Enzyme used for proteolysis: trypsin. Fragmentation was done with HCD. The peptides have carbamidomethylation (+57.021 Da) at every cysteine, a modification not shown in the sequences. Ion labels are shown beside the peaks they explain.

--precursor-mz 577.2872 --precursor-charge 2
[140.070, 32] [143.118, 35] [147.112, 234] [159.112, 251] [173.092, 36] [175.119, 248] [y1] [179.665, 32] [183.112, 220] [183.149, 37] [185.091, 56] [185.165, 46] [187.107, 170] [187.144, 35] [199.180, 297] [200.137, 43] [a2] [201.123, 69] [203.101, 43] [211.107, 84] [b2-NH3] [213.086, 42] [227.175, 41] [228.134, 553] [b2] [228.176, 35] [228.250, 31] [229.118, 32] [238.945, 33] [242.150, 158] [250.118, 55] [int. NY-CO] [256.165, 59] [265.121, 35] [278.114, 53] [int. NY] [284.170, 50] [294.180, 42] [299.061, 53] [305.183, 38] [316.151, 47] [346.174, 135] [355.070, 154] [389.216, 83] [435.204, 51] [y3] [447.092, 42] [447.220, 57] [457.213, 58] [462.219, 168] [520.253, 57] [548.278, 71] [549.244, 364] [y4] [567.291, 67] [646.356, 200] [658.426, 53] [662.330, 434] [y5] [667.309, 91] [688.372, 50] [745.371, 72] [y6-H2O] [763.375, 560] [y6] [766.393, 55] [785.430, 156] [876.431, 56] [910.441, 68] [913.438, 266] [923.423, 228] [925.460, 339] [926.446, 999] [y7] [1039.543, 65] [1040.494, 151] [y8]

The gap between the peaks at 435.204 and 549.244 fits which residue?
Between the peaks lies a gap of 114.040, matching asparagine (N), for which the residue mass is 114.043.

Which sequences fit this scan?
LNYTINMER
Confidence in the match: 99%